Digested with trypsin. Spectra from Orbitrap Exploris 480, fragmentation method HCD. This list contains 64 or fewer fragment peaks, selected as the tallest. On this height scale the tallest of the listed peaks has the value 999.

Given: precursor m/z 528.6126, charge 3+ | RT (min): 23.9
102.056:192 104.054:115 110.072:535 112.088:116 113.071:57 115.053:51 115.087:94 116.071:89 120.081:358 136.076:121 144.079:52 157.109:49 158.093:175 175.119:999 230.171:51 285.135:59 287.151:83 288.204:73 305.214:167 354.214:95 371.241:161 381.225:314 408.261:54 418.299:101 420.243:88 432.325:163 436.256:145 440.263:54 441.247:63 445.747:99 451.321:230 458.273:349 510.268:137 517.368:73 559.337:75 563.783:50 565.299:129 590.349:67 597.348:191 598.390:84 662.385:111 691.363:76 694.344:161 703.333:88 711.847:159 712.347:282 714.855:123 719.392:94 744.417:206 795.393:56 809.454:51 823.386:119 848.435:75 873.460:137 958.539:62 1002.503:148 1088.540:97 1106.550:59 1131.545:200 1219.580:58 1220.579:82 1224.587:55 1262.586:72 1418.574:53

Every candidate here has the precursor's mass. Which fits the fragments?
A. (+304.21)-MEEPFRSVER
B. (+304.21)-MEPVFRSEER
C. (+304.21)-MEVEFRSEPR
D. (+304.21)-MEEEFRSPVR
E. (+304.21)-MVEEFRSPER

Chosen: D ((+304.21)-MEEEFRSPVR). The b and y ion matches total 6 for A, 4 for B, 4 for C, 11 for D and 2 for E.

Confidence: 0.99
Annotated peaks: 102.056 -> E immonium; 104.054 -> M immonium; 112.088 -> R-NH3 immonium; 120.081 -> F immonium; 157.109 -> y_1-H2O+; 158.093 -> y_1-NH3+; 175.119 -> y_1+; 305.214 -> intact tag; 354.214 -> y_3-NH3+; 371.241 -> y_3+; 381.225 -> y_6++; 408.261 -> a_1+; 436.256 -> b_1+; 440.263 -> y_4-H2O+; 441.247 -> y_4-NH3+; 445.747 -> y_7++; 458.273 -> y_4+; 510.268 -> y_8++; 563.783 -> b_6++; 565.299 -> b_2+; 597.348 -> y_5-NH3+; 694.344 -> b_3+; 744.417 -> y_6-NH3+; 795.393 -> a_4+; 823.386 -> b_4+; 873.460 -> y_7-NH3+; 1002.503 -> y_8-NH3+; 1131.545 -> y_9-NH3+